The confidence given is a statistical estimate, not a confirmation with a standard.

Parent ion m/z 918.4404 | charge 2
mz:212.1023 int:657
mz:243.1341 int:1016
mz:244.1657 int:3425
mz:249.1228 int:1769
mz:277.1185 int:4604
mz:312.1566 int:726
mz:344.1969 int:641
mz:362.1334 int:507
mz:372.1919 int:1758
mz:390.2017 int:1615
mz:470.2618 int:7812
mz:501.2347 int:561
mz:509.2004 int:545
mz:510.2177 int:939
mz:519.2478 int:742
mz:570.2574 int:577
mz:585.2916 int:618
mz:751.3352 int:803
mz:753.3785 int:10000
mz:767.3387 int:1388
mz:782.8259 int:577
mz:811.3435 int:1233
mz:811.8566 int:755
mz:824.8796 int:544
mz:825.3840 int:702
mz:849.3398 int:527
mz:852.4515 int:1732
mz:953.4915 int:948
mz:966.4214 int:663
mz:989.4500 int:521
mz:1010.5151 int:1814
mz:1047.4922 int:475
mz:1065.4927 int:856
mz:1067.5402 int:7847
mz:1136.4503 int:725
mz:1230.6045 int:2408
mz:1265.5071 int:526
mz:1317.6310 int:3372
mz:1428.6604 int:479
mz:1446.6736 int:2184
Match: EFIESYGGTVPADPEPK (near certain)
Modifications: none
Formula: C83H122N18O29
Mass error: +2.0 ppm
Intensity explained: 83%
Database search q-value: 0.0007
Protein: Hip-1 (WBGene00092142, A0A2A6BQC6)
Observed mass: 1834.866 Da
Fragment annotation:
753.3785 → y7
1067.5402 → y11
470.2618 → y4
277.1185 → b2
244.1657 → y2
1317.6310 → y13
1230.6045 → y12
1446.6736 → y14
1010.5151 → y10
249.1228 → a2
372.1919 → b3-H2O
852.4515 → y8
390.2017 → b3
243.1341 → int IE
953.4915 → y9
510.2177 → int PADPE
1065.4927 → b10-H2O
751.3352 → b6-H2O
519.2478 → b4
966.4214 → b9-H2O
585.2916 → y5
501.2347 → b4-H2O
1428.6604 → y14-H2O

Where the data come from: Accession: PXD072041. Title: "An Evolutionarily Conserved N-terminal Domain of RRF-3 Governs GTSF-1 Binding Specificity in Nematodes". Species in the dataset: Caenorhabditis briggsae and Pristionchus pacificus. Sample details: material: whole animals (gravid adults); genotype: wild type; treatment: IgG control (rabbit IgG); time: adult; extract: immunoprecipitation. Proteins were digested with trypsin. Run on Q Exactive Plus, fragmented with HCD.